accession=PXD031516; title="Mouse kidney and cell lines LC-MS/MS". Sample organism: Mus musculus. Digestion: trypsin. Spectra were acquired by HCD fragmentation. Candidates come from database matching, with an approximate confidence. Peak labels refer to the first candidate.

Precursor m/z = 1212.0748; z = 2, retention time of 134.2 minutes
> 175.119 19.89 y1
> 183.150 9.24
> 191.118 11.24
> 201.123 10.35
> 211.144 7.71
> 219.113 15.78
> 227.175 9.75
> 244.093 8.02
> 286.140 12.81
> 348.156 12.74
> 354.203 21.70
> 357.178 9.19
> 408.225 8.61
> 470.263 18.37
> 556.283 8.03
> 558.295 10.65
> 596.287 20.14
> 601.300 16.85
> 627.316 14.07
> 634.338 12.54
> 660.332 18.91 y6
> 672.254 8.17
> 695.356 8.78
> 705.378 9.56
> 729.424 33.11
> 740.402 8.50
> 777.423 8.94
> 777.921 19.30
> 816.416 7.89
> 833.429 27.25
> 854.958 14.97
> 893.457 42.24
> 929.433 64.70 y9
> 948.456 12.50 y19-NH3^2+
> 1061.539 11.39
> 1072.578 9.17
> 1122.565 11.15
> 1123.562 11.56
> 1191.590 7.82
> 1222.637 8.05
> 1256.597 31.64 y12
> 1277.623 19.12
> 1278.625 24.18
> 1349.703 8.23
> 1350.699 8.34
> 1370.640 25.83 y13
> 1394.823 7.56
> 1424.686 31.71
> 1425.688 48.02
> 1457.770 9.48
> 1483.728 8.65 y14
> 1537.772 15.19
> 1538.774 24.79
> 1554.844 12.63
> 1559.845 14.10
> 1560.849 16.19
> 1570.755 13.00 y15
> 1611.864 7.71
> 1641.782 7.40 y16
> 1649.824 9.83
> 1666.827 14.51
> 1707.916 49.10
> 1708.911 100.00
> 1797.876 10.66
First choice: DFFTSLAASINPMVPGDTSEAPR
Estimated probability: 0.90
Mods: none | Molecular formula: C106H163N27O36S | Mass error: -5.1 ppm | Intensity explained: 18% | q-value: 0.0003 | Observed mass: 2422.135 Da | Order not shown by the fragments: D1-A7, P12-V14, P15-D17, T18-P22